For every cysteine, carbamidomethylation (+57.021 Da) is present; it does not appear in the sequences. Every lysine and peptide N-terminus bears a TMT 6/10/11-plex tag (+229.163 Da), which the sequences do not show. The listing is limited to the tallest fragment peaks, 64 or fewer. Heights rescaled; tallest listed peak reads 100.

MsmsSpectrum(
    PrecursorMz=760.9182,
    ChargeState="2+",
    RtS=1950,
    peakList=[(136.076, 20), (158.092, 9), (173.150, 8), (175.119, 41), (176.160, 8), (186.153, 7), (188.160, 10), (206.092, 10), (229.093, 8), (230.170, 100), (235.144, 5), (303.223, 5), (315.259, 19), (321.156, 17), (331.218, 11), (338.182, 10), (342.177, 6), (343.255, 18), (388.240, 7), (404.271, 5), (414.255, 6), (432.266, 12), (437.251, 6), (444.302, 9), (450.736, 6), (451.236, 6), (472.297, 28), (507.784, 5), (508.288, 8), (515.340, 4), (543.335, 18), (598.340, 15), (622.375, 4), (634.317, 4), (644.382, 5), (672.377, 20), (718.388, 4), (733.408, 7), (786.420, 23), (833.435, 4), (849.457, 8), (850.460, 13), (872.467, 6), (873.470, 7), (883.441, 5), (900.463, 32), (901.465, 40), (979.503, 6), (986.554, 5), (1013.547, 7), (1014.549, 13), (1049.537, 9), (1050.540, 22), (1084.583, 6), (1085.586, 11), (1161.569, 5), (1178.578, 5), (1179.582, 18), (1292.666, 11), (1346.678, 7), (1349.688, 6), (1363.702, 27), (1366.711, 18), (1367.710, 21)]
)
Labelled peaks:
175.12 y1+ +R
338.18 y2+ +Y
437.25 y3+ +V
508.29 y4+ +A
849.46 y7+ +NNL
1049.54 y9+ +AE
1178.58 y10+ +E
343.26 b1+ +L
472.30 b2+ +E
543.34 b3+ +A
672.38 b4+ +E
786.42 b5+ +N
900.46 b6+ +N
1013.55 b7+ +L
1084.58 b8+ +A
158.09 y1-NH3+
321.16 y2-NH3+
718.39 y6-NH3+
883.44 b6-NH3+
315.26 a1+
444.30 a2+
515.34 a3+
644.38 a4+
872.47 a6+
229.09 NN internal
342.18 NNL internal
136.08 imm(Y)
230.17 tag ion
Ranked matches: {"LEAENNLAVYR": "very high, 99%"}
Modified residues: only the fixed ones | Chemical formula: C64[13C]4H110N17[15N]O21 | Calculated mass: 1519.8197 Da | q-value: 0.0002 | Source protein: Glial fibrillary acidic protein (Gfap, P47819) | Protein positions: 161-171 | Protein's organism: Rattus norvegicus | Measured neutral mass: 1519.822 Da | Order not fixed by the main ion series: none

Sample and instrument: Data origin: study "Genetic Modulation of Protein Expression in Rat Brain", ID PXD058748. Sampled organism(s): Rattus norvegicus. Recorded for this sample: material: whole brain. The protein sample was treated with trypsin for digestion. The instrument in this experiment was Orbitrap Fusion; ions were fragmented by HCD.